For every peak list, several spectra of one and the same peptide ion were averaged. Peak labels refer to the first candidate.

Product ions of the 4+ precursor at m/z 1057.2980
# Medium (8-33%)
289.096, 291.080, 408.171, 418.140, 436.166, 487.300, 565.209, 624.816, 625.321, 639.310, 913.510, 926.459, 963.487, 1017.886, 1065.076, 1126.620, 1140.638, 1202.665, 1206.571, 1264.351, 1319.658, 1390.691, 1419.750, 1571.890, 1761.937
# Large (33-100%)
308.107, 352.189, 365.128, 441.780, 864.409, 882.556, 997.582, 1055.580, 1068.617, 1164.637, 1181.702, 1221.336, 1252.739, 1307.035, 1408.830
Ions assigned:
y5 487.300
y9 882.556
y9^2 441.780
y10 +D 997.582
y11 +A 1068.617
y12 +I 1181.702
y13 +A 1252.739
y15 +GV 1408.830
y16 +Y 1571.890
y33^3 1164.637
y35^3 +GL 1221.336
y36^3 +E 1264.351
y38^3 +GA 1307.035
b2 +FC(+57.02) 308.107
b3 +G 365.128
b4 +A 436.166
b5 +E 565.209
a4 408.171
internal C(+57.02)GA 289.096
internal C(+57.02)GAE 418.140
Likeliest peptide: FC(+57.02)GAEGLN(+0.98)NVITLSTFRNAEFLQAYGVAIADGPLKGLAAR (0.40); alternatively FC(+57.02)GAEGLNN(+0.98)VITLSTFRNAEFLQAYGVAIADGPLKGLAAR (0.35); alternatively FC(+57.02)GAEGLNNVITLSTFRN(+0.98)AEFLQAYGVAIADGPLKGLAAR (0.15)
These differ only in where the modification sits.
Protein: Thiol peroxidase (tpx, P0A862); Residues: 94-133; Organism: Escherichia coli

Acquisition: Source species: Escherichia coli. Fragmentation: HCD.